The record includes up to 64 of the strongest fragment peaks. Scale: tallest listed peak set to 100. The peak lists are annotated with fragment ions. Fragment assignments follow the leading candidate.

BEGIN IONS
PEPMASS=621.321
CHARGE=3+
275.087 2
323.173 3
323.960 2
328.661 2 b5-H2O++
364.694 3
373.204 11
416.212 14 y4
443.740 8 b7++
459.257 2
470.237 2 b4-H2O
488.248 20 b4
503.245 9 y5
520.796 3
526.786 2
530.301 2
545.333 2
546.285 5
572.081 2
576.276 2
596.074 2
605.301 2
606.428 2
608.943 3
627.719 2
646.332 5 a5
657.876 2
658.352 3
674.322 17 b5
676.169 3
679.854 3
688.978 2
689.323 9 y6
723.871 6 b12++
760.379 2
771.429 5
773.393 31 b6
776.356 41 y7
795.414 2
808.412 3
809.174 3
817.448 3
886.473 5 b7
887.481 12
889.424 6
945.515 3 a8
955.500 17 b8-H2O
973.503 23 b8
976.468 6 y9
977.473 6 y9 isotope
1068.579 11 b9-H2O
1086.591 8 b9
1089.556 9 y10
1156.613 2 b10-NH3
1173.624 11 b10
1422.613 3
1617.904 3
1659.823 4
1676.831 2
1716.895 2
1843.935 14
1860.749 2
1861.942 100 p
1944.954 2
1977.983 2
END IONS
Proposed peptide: GHRHWVLSISWSPDGK
Confidence in the match: very strong, 99%
Formula: C85H124N26O22
Calculated mass: 1860.9383 Da
Intensity explained: 73%
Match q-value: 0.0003
Protein match: Notchless protein homolog 1 (Nle1, Q8VEJ4)
Protein positions: 154-169
Species: Mus musculus
Order taken from the database: G1-H4, P13-K16

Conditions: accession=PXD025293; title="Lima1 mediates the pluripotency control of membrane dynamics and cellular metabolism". Source organism: Mus musculus. Sample conditions: treatment: proximity-dependent biotinylation of Lima1 interactors; extract: anti-biotin antibody enrichment of biotinylated peptides. Digestion: trypsin. What were the spectra measured on? timsTOF Pro. Fragments with a clear isotope pattern were recalculated as singly charged ions.